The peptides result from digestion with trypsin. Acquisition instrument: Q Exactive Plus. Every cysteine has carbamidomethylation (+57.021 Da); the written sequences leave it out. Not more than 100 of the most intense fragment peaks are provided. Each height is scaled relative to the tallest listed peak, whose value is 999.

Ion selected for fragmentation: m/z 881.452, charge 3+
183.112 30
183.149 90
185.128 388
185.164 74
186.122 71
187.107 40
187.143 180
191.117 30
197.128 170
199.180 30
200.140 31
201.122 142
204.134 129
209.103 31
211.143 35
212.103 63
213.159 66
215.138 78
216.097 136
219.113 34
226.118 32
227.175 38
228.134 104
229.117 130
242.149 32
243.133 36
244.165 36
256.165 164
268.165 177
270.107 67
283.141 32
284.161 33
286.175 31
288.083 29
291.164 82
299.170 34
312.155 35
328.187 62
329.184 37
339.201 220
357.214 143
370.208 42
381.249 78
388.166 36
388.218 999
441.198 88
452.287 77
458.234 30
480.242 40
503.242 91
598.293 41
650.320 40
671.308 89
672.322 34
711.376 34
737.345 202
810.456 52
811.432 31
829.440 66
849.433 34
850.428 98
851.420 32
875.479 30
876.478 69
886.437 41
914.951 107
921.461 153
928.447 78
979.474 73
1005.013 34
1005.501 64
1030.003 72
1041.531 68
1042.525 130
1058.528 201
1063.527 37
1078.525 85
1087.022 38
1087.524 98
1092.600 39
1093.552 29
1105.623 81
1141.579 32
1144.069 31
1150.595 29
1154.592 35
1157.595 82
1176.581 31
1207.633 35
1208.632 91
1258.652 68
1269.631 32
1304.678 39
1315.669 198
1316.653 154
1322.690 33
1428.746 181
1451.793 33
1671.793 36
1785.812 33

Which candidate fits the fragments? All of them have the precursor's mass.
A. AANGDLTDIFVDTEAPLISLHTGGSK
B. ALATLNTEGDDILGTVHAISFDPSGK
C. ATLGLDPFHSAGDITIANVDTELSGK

B

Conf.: 0.99
Annotation:
183.112 int. TV-H2O
185.128 b2
186.122 y2-H2O
187.107 y2-NH3
187.143 int. TL-CO
197.128 int. TL-H2O
199.180 int. IL-CO
200.140 int. LN-CO
201.122 int. TV
204.134 y2
209.103 int. HA
215.138 int. TL
216.097 int. NT
227.175 int. IL
228.134 int. LN
229.117 int. DI
256.165 b3
268.165 int. LAT-H2O
286.175 int. LAT
288.083 int. GDD
291.164 y3
339.201 b4-H2O
357.214 b4
370.208 y4-H2O
388.218 y4
452.287 b5-H2O
503.242 y5
650.320 y6
737.345 y7
850.428 y8
886.437 y17++
914.951 y18++
921.461 y9
979.474 y19++
1030.003 y20++
1058.528 y10
1078.525 y21-NH3++
1087.022 y21++
1087.524 y21++ 13C
1157.595 y11
1176.581 b23++
1258.652 y12
1315.669 y13
1428.746 y14